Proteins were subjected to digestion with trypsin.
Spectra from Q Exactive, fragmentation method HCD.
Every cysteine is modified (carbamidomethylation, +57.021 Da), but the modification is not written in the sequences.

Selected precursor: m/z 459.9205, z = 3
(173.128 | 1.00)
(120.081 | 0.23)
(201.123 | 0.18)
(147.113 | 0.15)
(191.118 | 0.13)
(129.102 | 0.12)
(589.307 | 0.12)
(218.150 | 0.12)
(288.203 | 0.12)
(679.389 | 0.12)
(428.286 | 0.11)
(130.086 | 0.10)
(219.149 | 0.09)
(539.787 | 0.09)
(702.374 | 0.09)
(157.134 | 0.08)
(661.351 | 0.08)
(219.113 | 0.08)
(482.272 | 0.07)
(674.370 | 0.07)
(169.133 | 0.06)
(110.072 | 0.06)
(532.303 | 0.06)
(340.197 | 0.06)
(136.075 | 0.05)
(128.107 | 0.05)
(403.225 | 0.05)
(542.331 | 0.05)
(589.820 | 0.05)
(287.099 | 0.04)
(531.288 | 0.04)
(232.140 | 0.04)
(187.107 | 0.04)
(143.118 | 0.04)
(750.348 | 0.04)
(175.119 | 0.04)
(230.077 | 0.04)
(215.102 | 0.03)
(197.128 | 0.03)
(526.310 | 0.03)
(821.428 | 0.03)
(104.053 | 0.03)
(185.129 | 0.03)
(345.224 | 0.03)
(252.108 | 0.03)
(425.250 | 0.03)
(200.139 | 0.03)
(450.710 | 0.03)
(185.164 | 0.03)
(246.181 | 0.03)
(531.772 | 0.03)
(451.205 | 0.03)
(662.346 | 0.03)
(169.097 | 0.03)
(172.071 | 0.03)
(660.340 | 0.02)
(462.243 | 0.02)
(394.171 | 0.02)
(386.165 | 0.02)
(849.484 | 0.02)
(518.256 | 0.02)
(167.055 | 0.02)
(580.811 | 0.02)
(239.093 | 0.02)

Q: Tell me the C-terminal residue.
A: Lysine (K)

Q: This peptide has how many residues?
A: Length: 13 residues.

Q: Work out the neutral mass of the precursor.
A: Computed: 1376.740 Da. Method: (m/z − 1.00728) × 3.

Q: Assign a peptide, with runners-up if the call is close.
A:
  SLVDNGIHNPLAK | 0.99

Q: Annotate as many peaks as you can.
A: 147.113: y1, 218.150: y2, 428.286: y4, 542.331: y5, 679.389: y6, 340.197: y6(2+), 425.250: y8(2+), 482.272: y9(2+), 539.787: y10(2+), 201.123: b2, 580.811: b11(2+), 129.102: y1-H2O, 130.086: y1-NH3, 200.139: y2-H2O, 173.128: a2, 157.134: LA-CO internal, 172.071: NG internal, 185.129: LA internal, 187.107: VD-CO internal, 215.102: VD internal, 230.077: DN internal, 252.108: HN internal, 287.099: DNG internal, 386.165: VDNG internal, 462.243: IHNP internal, 110.072: Imm-H

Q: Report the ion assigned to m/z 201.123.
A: The ion b2 gives the peak at m/z 201.123; it corresponds to the first 2 residues (SL), charge 1+.

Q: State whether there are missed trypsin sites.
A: No missed cleavages.

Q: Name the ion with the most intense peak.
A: m/z 173.128 represents a2, namely the first 2 residues (SL), charge 1+, minus CO.

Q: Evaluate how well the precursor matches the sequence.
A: Theoretical m/z 459.9210; mass error -1.1 ppm.